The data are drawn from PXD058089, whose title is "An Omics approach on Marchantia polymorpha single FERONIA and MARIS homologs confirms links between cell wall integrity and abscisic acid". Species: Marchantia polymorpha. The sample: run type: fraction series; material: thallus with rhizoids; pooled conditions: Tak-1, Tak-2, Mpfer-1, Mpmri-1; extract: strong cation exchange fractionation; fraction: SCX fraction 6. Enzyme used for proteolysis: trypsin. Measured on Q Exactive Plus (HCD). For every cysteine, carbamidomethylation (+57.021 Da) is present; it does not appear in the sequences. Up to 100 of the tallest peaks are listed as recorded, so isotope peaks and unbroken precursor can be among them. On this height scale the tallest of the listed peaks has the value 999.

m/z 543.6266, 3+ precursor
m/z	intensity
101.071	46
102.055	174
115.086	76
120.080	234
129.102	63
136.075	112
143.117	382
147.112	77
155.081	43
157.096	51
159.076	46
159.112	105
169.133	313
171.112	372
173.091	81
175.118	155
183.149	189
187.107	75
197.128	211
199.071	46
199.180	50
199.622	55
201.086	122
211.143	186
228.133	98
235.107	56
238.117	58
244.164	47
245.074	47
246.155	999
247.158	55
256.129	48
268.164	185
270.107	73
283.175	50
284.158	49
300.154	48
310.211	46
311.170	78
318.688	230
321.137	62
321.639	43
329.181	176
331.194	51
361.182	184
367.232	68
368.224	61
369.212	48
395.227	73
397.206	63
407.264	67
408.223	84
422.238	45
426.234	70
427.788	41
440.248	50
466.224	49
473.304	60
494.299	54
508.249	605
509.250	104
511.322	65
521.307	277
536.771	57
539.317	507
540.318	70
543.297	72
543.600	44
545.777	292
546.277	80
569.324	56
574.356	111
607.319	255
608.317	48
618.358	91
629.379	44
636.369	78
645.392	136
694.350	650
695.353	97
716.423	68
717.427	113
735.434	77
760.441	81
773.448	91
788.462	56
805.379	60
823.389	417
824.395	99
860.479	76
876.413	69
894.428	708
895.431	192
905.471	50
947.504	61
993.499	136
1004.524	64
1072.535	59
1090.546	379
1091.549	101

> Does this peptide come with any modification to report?
No, none.

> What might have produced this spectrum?
VAGTPLPVAESVFDAR
Posterior probability: 99%

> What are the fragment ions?
102.06 [immonium E]; 120.08 [immonium F]; 143.12 [a2]; 159.08 [int. GT]; 159.11 [int. SV-CO]; 169.13 [int. PV-CO]; 171.11 [b2]; 173.09 [int. AE-CO]; 175.12 [y1]; 183.15 [int. PL-CO]; 187.11 [int. SV]; 197.13 [int. PV]; 201.09 [int. AE]; 211.14 [int. PL]; 228.13 [b3]; 238.12 [int. GTP-H2O]; 246.16 [y2]; 247.16 [y2 isotope]; 256.13 [int. GTP]; 268.16 [int. PVA]; 300.15 [int. VAE]; 310.21 [int. LPV]; 311.17 [b4-H2O]; 329.18 [b4]; 361.18 [y3]; 369.21 [int. GTPL]; 397.21 [int. PVAE]; 407.26 [int. PLPV]; 408.22 [b5-H2O]; 426.23 [b5]; 508.25 [y4]; 509.25 [y4 isotope]; 511.32 [a6]; 521.31 [b6-H2O]; 536.77 [y10-H2O++]; 539.32 [b6]; 540.32 [b6 isotope]; 545.78 [y10++]; 546.28 [y10++ isotope]; 607.32 [y5]; 608.32 [y5 isotope]; 618.36 [b7-H2O]; 636.37 [b7]; 694.35 [y6]; 695.35 [y6 isotope]; 717.43 [b8-H2O]; 735.43 [b8]; 788.46 [b9-H2O]; 805.38 [y7-H2O]; 823.39 [y7]; 824.40 [y7 isotope]; 876.41 [y8-H2O]; 894.43 [y8]; 895.43 [y8 isotope]; 993.50 [y9]; 1072.54 [y10-H2O]; 1090.55 [y10]; 1091.55 [y10 isotope]

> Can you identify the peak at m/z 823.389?
m/z 823.389 is assigned as y7, that is, the last 7 residues (ESVFDAR), charge 1+.

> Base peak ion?
The peak at m/z 246.155 is y2: the last 2 residues (AR), charge 1+.

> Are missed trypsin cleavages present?
Missed sites: 0.

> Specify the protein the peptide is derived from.
Peptidase A1 domain-containing protein (AXG93_2018s1550, A0A176WCP1), residues 377 to 392 (other genes whose proteins hold it: 1).